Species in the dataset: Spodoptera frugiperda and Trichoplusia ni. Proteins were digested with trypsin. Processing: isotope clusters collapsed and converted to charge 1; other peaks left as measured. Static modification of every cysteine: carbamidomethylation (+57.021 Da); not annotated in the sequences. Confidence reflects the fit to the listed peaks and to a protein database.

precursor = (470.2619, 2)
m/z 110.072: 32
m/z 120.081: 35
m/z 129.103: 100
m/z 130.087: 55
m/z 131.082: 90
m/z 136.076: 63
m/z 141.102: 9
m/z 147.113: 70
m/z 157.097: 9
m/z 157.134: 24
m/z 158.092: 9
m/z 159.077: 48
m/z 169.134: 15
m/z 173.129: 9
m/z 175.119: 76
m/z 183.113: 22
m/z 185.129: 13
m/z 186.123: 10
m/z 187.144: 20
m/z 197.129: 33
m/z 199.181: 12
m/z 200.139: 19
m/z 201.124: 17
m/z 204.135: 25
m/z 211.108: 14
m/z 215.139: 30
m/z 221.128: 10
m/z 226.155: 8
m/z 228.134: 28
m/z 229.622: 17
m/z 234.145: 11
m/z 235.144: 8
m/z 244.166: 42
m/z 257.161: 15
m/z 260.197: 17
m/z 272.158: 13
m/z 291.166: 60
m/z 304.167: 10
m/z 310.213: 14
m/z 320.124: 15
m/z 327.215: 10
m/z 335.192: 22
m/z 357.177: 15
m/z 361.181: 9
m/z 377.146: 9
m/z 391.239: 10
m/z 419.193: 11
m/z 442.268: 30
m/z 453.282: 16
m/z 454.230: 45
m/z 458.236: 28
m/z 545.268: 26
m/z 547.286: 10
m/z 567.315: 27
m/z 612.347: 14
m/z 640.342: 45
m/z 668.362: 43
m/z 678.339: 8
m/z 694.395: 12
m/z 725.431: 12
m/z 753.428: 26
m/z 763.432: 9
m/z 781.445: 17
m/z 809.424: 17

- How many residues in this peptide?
  Peptide length = 9 residues.

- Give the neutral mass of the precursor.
  That works out to 938.509 Da: (m/z − 1.00728) × 2.

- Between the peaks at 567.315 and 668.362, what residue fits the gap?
  Observed difference: 101.047. Matching residue: threonine (T). Residue mass: 101.048.

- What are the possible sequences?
  SALTLYSGK, high

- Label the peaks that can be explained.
  y1 at 147.113, y2 at 204.135, y3 at 291.166, y4 at 454.230, y5 at 567.315, y6 at 668.362, y7 at 781.445, b2 at 159.077, b3 at 272.158, y1-H2O at 129.103, y1-NH3 at 130.087, y2-H2O at 186.123, y7-H2O at 763.432, a2 at 131.082, a3 at 244.166, imm(Y) at 136.076

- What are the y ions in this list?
  y1, y2, y3, y4, y5, y6 and y7.

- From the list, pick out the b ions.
  b2 and b3.